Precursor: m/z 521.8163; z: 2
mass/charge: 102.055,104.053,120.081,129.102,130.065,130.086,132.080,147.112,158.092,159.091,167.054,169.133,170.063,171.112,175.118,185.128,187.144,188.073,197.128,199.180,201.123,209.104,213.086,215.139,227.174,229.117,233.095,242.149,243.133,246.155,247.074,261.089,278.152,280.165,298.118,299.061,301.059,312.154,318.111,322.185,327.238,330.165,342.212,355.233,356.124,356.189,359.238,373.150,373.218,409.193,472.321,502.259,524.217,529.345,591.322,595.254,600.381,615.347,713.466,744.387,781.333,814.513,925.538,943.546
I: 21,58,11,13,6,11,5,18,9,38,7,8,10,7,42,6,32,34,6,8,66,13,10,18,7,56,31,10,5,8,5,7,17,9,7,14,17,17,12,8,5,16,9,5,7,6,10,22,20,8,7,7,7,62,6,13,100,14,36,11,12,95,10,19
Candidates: {"VETLAGILAR": "near certain, 99%"}
Modifications: none; Molecular formula: C46H83N13O14; Mass error: -0.2 ppm; Explained intensity: 57%; From protein: Probable tRNA sulfurtransferase (thiI, A0AA87TEW9); Location: 222-231; Neutral mass: 1041.618 Da; Order not shown by the fragments: none
Ions assigned: y(6) (600.381), y(8) (814.513), a(2) (201.123), y(5) (529.345), b(2) (229.117), y(1) (175.118), y(7) (713.466), int. TL-28 (187.144), imm E (102.055), y(9) (943.546), int. TL (215.139), b(3)-18 (312.154), b(3) (330.165), y(3) (359.238), int. LAG (242.149), y(9)-18 (925.538), y(1)-17 (158.092), y(3)-17 (342.212), int. IL-28 (199.180), y(2) (246.155), y(4) (472.321), int. GI (171.112), int. IL (227.174), int. TL-18 (197.128), int. LA (185.128), int. LAGI (355.233)
Another precursor seems to contribute: MEWADMMK/2 at m/z 521.21, with y(1) (147.112), b(2) (261.089), y(2) (278.152), y(3) (409.193), y(4) (524.217), y(5) (595.254), y(6) (781.333)

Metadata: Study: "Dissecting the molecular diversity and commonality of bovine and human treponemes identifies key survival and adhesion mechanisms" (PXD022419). Experimental condition: material: cell pellet. Protease: trypsin. Instrument: Q Exactive.